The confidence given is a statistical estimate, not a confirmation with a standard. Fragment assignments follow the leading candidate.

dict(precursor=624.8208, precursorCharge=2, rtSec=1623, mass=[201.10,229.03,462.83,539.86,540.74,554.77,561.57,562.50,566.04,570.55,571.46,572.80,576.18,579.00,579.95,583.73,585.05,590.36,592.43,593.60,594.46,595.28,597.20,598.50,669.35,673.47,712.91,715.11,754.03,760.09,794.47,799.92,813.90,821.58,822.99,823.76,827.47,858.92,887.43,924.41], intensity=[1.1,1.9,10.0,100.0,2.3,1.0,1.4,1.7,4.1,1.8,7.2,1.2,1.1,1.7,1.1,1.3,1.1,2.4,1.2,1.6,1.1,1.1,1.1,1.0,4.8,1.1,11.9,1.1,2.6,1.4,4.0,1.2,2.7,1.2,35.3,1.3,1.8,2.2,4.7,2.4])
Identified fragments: y(9)+ 924.41, y(9)++ 462.83, y(11)++ 539.86
Leading candidate: GLPGPPGPQGESR
Assignment confidence: 99%
Not ruled out: nothing close
PTMs: none; Molecular formula: C53H85N17O18; Calculated mass: 1247.6258 Da; Precursor error: +1.0 ppm; Share of listed intensity explained: 49%; Backbone bonds with an ion: 2 of 12; Protein's organism: Homo sapiens; Stretches of unproven order: G1-L2, P3-G4, P5-R13

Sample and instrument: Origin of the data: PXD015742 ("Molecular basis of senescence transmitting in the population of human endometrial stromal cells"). Origin (species): Homo sapiens. Serum-free conditioned medium (16 h) lyophilized, TCA-precipitated, SDS-PAGE (8 gel lanes), in-gel trypsin digestion; nanoLC C18, LTQ Orbitrap Velos, CID and HCD, triplicate injections, spectral counting. Sample conditions: strain: endometrial stromal cells from menstrual blood; material: conditioned medium (secretome); treatment: untreated (young control); medium: serum-free DMEM/F12, 16 h conditioning. The digest was prepared with trypsin. What were the spectra measured on? LTQ Orbitrap Velos. Low-resolution MS/MS; allow 0.5 m/z on fragment masses.